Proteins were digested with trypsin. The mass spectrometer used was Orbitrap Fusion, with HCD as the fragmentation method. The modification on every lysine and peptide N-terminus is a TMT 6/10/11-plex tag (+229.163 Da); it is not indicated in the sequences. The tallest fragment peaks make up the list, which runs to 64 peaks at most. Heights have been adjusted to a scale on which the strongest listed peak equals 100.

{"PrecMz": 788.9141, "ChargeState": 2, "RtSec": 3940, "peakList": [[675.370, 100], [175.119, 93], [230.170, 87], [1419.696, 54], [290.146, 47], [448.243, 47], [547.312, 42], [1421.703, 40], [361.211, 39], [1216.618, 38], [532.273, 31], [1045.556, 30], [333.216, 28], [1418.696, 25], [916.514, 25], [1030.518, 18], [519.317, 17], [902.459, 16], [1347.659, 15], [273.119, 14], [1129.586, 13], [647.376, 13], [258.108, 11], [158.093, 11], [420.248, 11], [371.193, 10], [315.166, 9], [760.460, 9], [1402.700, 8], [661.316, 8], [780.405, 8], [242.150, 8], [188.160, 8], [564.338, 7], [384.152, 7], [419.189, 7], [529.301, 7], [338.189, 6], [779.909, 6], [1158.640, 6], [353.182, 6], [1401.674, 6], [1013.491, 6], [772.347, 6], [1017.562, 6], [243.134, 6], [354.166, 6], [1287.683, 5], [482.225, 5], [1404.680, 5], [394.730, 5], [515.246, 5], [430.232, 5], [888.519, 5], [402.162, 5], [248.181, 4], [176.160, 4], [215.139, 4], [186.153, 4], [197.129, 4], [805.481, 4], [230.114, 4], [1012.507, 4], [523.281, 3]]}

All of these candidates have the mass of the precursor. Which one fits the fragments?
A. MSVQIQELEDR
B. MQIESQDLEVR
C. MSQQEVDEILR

Option A. For the b and y ions, the match counts are 18 for A, 4 for B and 6 for C.

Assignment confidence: 99%
Peak assignments: b_4 = 675.370; y_1 = 175.119; tag ion = 230.170; y_2 = 290.146; b_2 = 448.243; b_3 = 547.312; b_1 = 361.211; y_10 = 1216.618; y_4 = 532.273; b_7 = 1045.556; a_1 = 333.216; b_6 = 916.514; y_8 = 1030.518; a_3 = 519.317; y_7 = 902.459; y_2-NH3 = 273.119; y_9 = 1129.586; a_4 = 647.376; int. QE = 258.108; y_1-NH3 = 158.093; a_2 = 420.248; int. IQE = 371.193; int. SVQ = 315.166; b_10 = 1402.700; y_5 = 661.316; prec-NH3²⁺ = 780.405; int. QI = 242.150; y_3 = 419.189; b_3-H2O = 529.301; prec-H2O²⁺ = 779.909; b_8 = 1158.640; int. IQE-H2O = 353.182; y_8-NH3 = 1013.491; y_6-NH3 = 772.347; a_7 = 1017.562; int. EL = 243.134; b_9 = 1287.683; y_4-NH3 = 515.246; b_2-H2O = 430.232; a_6 = 888.519; y_3-NH3 = 402.162; int. EL-CO = 215.139; int. QE-CO = 230.114; y_8-H2O = 1012.507